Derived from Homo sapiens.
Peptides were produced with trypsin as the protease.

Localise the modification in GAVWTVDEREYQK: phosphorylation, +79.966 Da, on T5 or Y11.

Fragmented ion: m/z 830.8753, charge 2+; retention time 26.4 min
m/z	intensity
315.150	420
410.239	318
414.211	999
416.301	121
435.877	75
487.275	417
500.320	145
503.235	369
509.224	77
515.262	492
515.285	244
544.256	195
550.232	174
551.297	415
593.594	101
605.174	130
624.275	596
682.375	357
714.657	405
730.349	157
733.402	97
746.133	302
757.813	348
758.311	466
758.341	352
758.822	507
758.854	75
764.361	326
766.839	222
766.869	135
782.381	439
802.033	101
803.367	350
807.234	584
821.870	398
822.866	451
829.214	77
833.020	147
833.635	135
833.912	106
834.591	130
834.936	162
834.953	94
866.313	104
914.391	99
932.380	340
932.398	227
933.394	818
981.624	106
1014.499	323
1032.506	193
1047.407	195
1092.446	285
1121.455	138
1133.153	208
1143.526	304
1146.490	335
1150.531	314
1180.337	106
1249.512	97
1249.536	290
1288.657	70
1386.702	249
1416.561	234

Y11 bears the modification, and the peptide is GAVWTVDEREY[Phospho]QK. Supporting ion data: b5 at 515.262, y6 at 932.380 and y8 at 1146.490. Fit: Y11, not T5.

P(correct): 0.99
Ions assigned:
414.21,b4
515.26,b5
624.28,y9^2
757.81,b12^2
758.31,b12^2 iso1
758.34,y11-NH3^2
766.84,y11^2
821.87,precursor-H2O^2
914.39,y6-H2O
932.38,y6
1014.50,b9
1047.41,y7
1143.53,b10
1146.49,y8
1416.56,y10-NH3